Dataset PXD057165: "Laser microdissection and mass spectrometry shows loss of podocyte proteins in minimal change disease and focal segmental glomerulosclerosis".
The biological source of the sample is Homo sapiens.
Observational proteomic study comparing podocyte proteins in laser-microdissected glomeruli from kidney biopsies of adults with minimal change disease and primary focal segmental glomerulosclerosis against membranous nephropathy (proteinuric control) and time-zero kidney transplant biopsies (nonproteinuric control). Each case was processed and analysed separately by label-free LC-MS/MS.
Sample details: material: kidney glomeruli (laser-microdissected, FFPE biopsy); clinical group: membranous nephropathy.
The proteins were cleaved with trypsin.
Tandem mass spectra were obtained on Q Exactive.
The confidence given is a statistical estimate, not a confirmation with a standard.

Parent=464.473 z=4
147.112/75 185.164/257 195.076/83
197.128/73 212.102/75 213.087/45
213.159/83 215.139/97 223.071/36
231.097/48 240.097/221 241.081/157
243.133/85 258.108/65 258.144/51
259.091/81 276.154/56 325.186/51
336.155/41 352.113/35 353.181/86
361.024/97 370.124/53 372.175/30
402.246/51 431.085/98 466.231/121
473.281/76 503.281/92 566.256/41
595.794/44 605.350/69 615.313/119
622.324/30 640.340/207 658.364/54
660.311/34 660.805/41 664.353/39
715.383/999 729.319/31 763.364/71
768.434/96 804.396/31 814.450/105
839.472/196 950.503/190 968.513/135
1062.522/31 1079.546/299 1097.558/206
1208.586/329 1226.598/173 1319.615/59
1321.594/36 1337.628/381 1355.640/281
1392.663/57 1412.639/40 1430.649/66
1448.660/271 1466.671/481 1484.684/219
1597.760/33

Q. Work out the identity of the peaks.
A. [(147.112, "y_1 +K"), (276.154, "y_2 +E"), (503.281, "y_4 +NL"), (640.340, "y_5 +H"), (768.434, "y_6 +K"), (839.472, "y_7 +A"), (968.513, "y_8 +E"), (1097.558, "y_9 +E"), (1226.598, "y_10 +E"), (1355.640, "y_11 +E"), (1484.684, "y_12 +E"), (1597.760, "y_13 +L"), (258.108, "b_2 +EQ"), (258.144, "y_2-H2O"), (622.324, "y_5-H2O"), (950.503, "y_8-H2O"), (1079.546, "y_9-H2O"), (1208.586, "y_10-H2O"), (1337.628, "y_11-H2O"), (1466.671, "y_12-H2O"), (240.097, "b_2-H2O"), (241.081, "b_2-NH3"), (353.181, "b_3-H2O"), (215.139, "internal LE-CO"), (231.097, "internal EE-CO"), (243.133, "internal LE"), (259.091, "internal EE"), (372.175, "internal LEE")]

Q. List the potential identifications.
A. EQLEEEEEAKHNLEK
Estimated confidence: very high
Alternative assignments: nothing close

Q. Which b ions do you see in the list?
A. b2.

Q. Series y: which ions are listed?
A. y1, y2, y4, y5, y6, y7, y8, y9, y10, y11, y12 and y13.

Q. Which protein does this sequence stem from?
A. Myosin-9 (MYH9, P35579), residues 1343 to 1357.

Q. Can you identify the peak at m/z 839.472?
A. That peak, m/z 839.472, is y_7: the last 7 residues (AKHNLEK), charge 1+.